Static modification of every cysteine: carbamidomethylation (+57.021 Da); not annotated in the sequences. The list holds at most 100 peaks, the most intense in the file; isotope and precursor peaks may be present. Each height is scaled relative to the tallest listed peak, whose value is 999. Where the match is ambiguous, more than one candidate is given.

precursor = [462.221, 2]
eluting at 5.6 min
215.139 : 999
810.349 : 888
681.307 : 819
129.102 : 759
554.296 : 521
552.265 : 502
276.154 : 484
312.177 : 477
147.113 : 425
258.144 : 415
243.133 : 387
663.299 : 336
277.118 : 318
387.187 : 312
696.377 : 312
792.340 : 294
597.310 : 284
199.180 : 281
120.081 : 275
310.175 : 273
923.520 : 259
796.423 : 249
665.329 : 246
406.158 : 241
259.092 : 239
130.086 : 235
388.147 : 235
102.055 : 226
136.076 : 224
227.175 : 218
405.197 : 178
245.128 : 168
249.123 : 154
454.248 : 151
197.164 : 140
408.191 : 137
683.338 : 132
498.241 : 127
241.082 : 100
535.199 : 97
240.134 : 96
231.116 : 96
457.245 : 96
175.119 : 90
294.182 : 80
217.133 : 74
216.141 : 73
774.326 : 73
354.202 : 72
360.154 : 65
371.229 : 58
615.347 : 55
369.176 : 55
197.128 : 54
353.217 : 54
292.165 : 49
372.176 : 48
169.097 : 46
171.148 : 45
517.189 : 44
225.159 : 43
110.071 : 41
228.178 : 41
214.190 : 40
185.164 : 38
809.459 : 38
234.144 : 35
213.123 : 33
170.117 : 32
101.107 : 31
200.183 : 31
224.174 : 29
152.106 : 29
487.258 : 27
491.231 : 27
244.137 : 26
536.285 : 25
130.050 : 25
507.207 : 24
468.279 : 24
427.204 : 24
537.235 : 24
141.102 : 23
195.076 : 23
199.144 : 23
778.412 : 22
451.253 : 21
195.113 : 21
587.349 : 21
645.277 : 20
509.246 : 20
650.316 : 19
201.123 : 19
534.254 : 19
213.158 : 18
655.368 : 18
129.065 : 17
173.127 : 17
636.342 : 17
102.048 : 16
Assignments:
101.107	immonium K
102.055	immonium E
120.081	immonium F
129.102	y1-H2O
130.086	y1-NH3
147.113	y1
215.139	a2
216.141	a2 isotope
241.082	int(EE-H2O)
243.133	b2
244.137	b2 isotope
249.123	int(EF-CO)
258.144	y2-H2O
259.092	int(EE)
276.154	y2
277.118	int(EF)
372.176	b3
387.187	y3-H2O
388.147	int(EEF-H2O)
405.197	y3
406.158	int(EEF)
534.254	y4-H2O
535.199	int(EEFE)
552.265	y4
663.299	y5-H2O
681.307	y5
792.340	y6-H2O
810.349	y6
Match: LEEFEEK
Confidence: 99%
Modified residues: none | Bonds covered: 6 of 6 | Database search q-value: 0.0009 | Order not shown by the fragments: none
Likely also present: KIEPFYK/2 at m/z 462.76, with y2 310.175, b3 371.229, y3 457.245, b4 468.279, y4 554.296, b5 615.347, y5 683.338, b6 778.412, y6 796.423

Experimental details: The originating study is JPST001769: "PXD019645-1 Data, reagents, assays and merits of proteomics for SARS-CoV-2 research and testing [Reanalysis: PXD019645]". The protease used was trypsin. MS instrument: Orbitrap Fusion Lumos.